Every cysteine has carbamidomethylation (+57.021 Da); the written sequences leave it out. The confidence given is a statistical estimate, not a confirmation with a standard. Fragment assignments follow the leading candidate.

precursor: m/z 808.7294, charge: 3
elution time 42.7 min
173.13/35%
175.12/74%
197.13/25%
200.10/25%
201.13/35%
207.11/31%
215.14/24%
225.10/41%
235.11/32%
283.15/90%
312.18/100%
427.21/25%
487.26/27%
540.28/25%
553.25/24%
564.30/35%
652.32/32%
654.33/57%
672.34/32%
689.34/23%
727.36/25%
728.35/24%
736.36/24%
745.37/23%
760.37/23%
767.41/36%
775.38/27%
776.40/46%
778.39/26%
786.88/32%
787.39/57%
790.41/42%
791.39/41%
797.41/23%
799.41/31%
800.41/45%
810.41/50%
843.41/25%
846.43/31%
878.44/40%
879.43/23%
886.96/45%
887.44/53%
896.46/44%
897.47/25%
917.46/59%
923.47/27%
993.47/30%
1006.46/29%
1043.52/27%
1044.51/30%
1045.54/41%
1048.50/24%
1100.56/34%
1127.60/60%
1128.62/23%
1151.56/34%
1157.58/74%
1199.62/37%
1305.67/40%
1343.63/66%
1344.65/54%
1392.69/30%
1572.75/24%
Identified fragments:
mz,ion
175.12,y1
312.18,y2
427.21,y3
540.28,y4
654.33,y5
767.41,y6
896.46,y7
1043.52,y8
1100.56,y9
1157.58,y10
1343.63,y12
736.36,y13^2
1572.75,y14
786.88,y14^2
843.41,y15^2
993.47,y18^2
553.25,b4
652.32,b5
878.44,y7-18
879.43,y7-17
727.36,y13-18^2
1048.50,y19-18^2
283.15,a2
787.39,y14^2+i
Peptide: FYQNVSITQGEGGFEINLDHR
Estimated probability: 99%
Alternative assignments: n/a
Calculated mass: 2423.1506 Da | Source protein: ATP synthase mitochondrial F1 complex assembly factor 2 (ATPAF2, Q8N5M1) | Organism: Homo sapiens | Observed mass: 2423.166 Da

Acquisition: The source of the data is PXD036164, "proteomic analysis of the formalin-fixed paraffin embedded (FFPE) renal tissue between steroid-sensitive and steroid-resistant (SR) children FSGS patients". Sampled organism(s): Homo sapiens. FFPE sections deparaffinized (xylene, ethanol series), lysed/reduced/alkylated at 99°C, trypsin digested, C18 desalted; EASY-nLC 1200 C18 75 min gradient on Q Exactive HF-X, DDA, HCD. The sample: material: kidney biopsy, formalin-fixed paraffin-embedded; clinical group: focal segmental glomerulosclerosis (children). Proteins were subjected to digestion with trypsin. The peptide ions were fragmented by HCD.